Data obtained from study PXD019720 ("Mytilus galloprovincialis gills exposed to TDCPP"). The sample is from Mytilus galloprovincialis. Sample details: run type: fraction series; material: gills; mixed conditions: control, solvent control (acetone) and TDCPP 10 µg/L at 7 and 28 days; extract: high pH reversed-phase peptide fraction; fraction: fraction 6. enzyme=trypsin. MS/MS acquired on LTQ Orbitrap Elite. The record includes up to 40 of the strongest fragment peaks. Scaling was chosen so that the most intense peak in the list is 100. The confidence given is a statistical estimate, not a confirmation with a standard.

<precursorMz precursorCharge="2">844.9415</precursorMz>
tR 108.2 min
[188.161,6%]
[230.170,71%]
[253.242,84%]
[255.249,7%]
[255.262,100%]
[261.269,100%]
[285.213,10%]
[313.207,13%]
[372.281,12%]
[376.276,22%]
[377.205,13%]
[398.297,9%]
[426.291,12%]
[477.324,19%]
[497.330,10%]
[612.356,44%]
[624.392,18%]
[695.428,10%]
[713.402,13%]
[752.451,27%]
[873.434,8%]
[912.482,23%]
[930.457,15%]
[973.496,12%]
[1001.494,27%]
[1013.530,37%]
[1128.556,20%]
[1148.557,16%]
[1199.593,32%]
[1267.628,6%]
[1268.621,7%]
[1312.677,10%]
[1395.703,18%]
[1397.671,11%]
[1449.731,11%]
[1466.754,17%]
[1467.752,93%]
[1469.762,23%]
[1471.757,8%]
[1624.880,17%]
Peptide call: [+229.1629]-M[+15.9949]LADTC[+57.0215]GAFTK[+229.1629] - 0.99
Chemical formula: C67[13C]8H123N15[15N]2O22S2
Error: +0.3 ppm
Intensity explained: 44%
Bonds covered: 10 of 10
Protein: Peroxiredoxin-5 (MGAL_10B088510, A0A8B6GKK6)
Peak annotations: y1 = 376.28 | y2 = 477.32 | y3 = 624.39 | y4 = 695.43 | y5 = 752.45 | y6 = 912.48 | y7 = 1013.53 | y8 = 1128.56 | y9 = 1199.59 | y10 = 1312.68 | b1 = 377.21 | b2-CH4SO = 426.29 | b3-CH4SO = 497.33 | b4-CH4SO = 612.36 | b5-CH4SO = 713.40 | b6-CH4SO = 873.43 | b7-CH4SO = 930.46 | b8-CH4SO = 1001.49 | b9-CH4SO = 1148.56 | tag ion = 230.17